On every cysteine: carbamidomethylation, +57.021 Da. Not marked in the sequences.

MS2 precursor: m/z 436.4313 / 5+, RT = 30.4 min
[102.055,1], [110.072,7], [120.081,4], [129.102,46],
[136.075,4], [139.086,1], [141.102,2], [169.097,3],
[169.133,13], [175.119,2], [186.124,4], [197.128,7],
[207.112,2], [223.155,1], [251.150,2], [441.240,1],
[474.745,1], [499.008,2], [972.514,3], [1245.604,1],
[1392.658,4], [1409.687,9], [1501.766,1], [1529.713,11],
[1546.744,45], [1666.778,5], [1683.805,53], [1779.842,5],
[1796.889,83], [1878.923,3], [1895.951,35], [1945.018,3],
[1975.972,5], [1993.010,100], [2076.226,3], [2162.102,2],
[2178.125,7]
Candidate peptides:
#1 GKPVLHHFNARGRMECIR [probable, 90%]
Mods: only the fixed ones; Elemental formula: C93H152N34O23S2; Monoisotopic mass: 2177.1211 Da; Error: -0.4 ppm; Share of listed intensity explained: 84%; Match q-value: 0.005
Identified fragments: 102.055 = imm(E) | 110.072 = imm(H) | 120.081 = imm(F) | 169.097 = b2-NH3 | 169.133 = int PV-CO | 175.119 = y1 | 186.124 = b2 | 197.128 = int PV | 223.155 = int LH-CO | 251.150 = int LH | 1392.658 = y11-NH3 | 1409.687 = y11 | 1529.713 = y12-NH3 | 1546.744 = y12 | 1666.778 = y13-NH3 | 1683.805 = y13 | 1796.889 = y14 | 1878.923 = y15-NH3 | 1895.951 = y15 | 1975.972 = y16-NH3 | 1993.010 = y16 | 2178.125 = parent

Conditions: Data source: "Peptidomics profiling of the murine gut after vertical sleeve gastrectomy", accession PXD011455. Species of origin: Mus musculus. Conditions of this sample: extract: 80% acetonitrile supernatant, HLB solid phase extraction, reduced and alkylated peptides. No protease digestion was performed before the peptides were measured. Instrument used: Q Exactive.